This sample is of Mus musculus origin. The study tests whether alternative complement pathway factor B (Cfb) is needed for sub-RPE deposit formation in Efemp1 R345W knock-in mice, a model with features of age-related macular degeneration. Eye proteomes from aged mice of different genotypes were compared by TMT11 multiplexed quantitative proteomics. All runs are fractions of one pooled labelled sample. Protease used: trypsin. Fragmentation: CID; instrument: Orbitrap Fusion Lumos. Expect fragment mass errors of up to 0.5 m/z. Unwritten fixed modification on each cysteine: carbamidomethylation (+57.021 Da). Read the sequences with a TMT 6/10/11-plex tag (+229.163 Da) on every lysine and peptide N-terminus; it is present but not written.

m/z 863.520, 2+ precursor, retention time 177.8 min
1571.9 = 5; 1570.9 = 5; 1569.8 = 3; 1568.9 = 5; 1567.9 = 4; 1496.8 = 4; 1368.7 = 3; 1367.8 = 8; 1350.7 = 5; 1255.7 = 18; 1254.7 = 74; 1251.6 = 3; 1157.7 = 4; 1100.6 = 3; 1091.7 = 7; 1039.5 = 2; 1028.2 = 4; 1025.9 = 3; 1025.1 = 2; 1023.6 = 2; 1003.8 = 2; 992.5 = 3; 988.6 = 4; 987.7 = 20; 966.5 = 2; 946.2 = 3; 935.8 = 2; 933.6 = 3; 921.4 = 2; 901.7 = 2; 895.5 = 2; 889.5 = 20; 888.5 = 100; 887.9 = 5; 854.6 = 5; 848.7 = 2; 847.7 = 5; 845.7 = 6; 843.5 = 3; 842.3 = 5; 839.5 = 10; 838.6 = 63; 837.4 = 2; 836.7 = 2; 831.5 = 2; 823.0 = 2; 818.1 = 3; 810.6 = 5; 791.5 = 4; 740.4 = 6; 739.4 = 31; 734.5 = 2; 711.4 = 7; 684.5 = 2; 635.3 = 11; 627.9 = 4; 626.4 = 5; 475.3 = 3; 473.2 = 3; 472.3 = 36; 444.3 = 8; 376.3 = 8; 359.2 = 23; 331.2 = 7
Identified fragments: 888.5 [y6] | 1254.7 [y10] | 838.6 [b6] | 472.3 [b2] | 739.4 [b5] | 359.2 [b1] | 987.7 [y7] | 889.5 [y6 iso1] | 1255.7 [y10 iso1] | 635.3 [y3] | 839.5 [b6 iso1] | 444.3 [a2] | 376.3 [y1] | 1367.8 [y11] | 331.2 [a1] | 711.4 [a5] | 1091.7 [b9] | 740.4 [b5 iso1] | 810.6 [a6] | 854.6 [precursor-H2O++] | 626.4 [b4] | 988.6 [y7 iso1] | 1157.7 [y9] | 791.5 [y5] | 627.9 [y10++] | 475.3 [y2] | 473.2 [b2 iso1] | 1100.6 [y8] | 1368.7 [y11 iso1] | 992.5 [b8] | 1251.6 [b10] | 734.5 [y4] | 684.5 [y11++]
Proposed peptide: ELPGLVPGVCVK (confidence 99%)
Calculated monoisotopic mass: 1725.0265 Da | Matched intensity: 84% | Source protein: Retinal-specific phospholipid-transporting ATPase ABCA4 (Abca4, O35600) | Order not shown by the fragments: none